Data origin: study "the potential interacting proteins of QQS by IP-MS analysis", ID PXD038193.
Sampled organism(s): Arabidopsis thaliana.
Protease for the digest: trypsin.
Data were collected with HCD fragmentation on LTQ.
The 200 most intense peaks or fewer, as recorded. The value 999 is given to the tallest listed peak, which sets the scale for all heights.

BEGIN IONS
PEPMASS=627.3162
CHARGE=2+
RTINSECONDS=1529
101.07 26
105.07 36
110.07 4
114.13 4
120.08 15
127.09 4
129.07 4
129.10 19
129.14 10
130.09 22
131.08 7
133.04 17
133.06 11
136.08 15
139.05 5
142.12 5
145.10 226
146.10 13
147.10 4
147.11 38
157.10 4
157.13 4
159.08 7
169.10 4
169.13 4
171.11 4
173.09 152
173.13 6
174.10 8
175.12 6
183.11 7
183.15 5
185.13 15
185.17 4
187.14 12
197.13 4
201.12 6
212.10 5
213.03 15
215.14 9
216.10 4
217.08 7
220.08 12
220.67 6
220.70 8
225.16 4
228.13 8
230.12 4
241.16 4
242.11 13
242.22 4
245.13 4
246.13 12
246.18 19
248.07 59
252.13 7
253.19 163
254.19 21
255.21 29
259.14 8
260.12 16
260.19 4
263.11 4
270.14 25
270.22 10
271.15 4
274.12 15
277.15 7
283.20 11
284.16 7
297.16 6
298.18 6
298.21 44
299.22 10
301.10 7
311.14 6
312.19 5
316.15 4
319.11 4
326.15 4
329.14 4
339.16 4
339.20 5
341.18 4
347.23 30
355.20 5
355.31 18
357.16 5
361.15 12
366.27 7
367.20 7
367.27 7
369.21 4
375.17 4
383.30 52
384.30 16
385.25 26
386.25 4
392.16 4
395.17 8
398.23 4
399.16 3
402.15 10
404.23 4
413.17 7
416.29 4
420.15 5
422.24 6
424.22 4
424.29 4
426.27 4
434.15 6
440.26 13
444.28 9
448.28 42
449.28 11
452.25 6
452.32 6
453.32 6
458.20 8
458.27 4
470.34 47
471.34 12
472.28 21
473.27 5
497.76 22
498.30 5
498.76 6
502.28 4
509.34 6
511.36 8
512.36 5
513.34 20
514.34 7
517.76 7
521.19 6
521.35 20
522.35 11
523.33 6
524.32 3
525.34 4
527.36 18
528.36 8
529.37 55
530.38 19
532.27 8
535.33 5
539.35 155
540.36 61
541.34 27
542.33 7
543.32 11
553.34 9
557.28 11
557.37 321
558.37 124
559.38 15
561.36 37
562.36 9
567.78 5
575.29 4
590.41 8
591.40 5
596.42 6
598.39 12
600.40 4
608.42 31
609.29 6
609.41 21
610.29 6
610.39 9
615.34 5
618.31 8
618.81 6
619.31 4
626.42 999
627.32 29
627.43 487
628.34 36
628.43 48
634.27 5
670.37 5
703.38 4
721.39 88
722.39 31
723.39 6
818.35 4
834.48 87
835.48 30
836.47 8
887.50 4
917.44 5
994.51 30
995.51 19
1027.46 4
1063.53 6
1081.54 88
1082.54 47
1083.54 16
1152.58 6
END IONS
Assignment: TASC(cam)LC(cam)LTTVK (prob. 99%)
Elemental formula: C51H92N14O18S2 | Precursor mass error: +1.8 ppm | Matched intensity: 25% | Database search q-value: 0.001 | Residues the ladder does not order: none
Identified fragments:
145.10 a2
173.09 b2
1081.54 y9
721.39 y6
834.48 y7
1082.54 y9 isotope
448.28 y4
147.11 y1
561.36 y5
722.39 y6 isotope
994.51 y8
835.48 y7 isotope
347.23 y3
627.32 p^2+
130.09 y1-17
497.76 y8^2+
246.18 y2
129.10 y1-18
995.51 y8 isotope
133.04 C(cam) immonium
260.12 b3
1083.54 y9 2nd isotope
242.11 b3-18
146.10 a2 isotope
361.15 SC(cam)L internal
449.28 y4 isotope
402.15 b4-18
562.36 y5 isotope
174.10 b2 isotope
532.27 y9-18^2+
618.31 p-18^2+
301.10 ASC(cam)-18 internal
521.19 SC(cam)LC(cam) internal
723.39 y6 2nd isotope
1152.58 y10
434.15 C(cam)LC(cam) internal
618.81 p-18^2+ isotope
1063.53 y9-18
567.78 y10-18^2+
420.15 b4
619.31 p-18^2+ 2nd isotope
319.11 ASC(cam) internal
703.38 y6-18
375.17 C(cam)LT internal
392.16 a4